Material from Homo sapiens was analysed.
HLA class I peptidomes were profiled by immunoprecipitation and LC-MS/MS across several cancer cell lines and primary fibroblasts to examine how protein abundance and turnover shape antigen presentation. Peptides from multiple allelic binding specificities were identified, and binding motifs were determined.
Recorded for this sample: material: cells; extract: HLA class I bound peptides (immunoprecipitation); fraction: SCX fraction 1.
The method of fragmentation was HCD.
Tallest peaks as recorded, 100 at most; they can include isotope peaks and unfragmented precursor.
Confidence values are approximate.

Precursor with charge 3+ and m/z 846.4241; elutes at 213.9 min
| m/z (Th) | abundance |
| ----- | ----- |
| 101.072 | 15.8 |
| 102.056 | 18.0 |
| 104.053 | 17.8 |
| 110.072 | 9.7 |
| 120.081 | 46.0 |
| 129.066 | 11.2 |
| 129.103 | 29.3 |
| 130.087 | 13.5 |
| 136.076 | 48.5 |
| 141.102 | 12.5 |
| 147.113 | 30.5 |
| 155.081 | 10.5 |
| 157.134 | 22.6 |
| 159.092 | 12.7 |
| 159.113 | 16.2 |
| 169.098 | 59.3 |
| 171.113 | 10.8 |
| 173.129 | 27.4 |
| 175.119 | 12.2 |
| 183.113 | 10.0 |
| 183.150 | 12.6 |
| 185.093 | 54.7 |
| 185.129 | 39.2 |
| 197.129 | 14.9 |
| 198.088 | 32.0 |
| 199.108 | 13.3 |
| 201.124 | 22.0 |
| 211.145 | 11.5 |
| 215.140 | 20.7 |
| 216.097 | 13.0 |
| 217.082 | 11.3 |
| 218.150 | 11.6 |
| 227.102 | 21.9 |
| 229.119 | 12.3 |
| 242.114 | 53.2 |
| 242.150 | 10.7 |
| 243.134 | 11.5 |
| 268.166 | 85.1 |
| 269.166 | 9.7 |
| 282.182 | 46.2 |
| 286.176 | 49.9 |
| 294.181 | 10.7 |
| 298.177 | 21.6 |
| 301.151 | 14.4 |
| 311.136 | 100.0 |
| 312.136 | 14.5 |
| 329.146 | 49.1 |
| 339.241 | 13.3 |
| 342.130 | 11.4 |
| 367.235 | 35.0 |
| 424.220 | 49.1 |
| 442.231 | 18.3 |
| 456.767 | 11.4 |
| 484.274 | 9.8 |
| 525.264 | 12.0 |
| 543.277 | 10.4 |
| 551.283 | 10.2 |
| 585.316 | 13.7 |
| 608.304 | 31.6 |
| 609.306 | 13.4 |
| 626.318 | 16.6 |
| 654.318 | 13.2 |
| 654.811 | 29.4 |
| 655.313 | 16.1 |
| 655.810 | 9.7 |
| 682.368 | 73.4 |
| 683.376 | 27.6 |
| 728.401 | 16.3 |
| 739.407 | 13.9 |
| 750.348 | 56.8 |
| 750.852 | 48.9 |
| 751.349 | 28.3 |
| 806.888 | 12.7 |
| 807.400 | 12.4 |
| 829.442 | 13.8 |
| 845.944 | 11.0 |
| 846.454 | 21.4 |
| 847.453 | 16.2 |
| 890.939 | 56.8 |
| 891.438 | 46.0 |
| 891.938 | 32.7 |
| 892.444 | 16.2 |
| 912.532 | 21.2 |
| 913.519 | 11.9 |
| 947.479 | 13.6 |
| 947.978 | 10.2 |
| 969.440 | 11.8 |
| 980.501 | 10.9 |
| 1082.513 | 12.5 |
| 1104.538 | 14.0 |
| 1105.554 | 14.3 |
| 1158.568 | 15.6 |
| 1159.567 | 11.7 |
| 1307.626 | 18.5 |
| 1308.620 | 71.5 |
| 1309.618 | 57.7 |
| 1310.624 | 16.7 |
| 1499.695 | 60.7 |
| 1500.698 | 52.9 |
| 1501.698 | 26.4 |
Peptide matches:
1. (+42.01)-AAGSITTLPALPEDGGSGAFPPGHFK [99%]
Bonds covered: 16 of 25; Protein's organism: Homo sapiens; Measured neutral mass: 2536.250 Da; Stretches of unproven order: A1-A2, P9-A10, P12-D14, G16-A19, P22-H24
Marked peaks: 102.056 is imm(E), 110.072 is imm(H), 120.081 is imm(F), 129.103 is y1-H2O, 130.087 is y1-NH3, 147.113 is y1, 185.093 is b2, 198.088 is internal AGS-H2O, 216.097 is internal AGS, 242.114 is b3, 282.182 is internal LPA, 294.181 is y2, 301.151 is a4, 311.136 is b4-H2O, 329.146 is b4, 342.130 is internal PED, 424.220 is b5-H2O, 442.231 is b5, 525.264 is b6-H2O, 543.277 is b6, 551.283 is y11++, 585.316 is y5, 626.318 is b7-H2O, 682.368 is y6, 683.376 is y6 M+1, 739.407 is b8-H2O, 750.348 is y15++, 750.852 is y15++ M+1, 751.349 is y15++ M+2, 806.888 is y16++, 829.442 is y7, 890.939 is y18++, 891.438 is y18++ M+1, 891.938 is y18++ M+2, 892.444 is y18++ M+3, 947.479 is y19++, 947.978 is y19++ M+1, 1158.568 is y12, 1159.567 is y12 M+1, 1499.695 is y15, 1500.698 is y15 M+1, 1501.698 is y15 M+2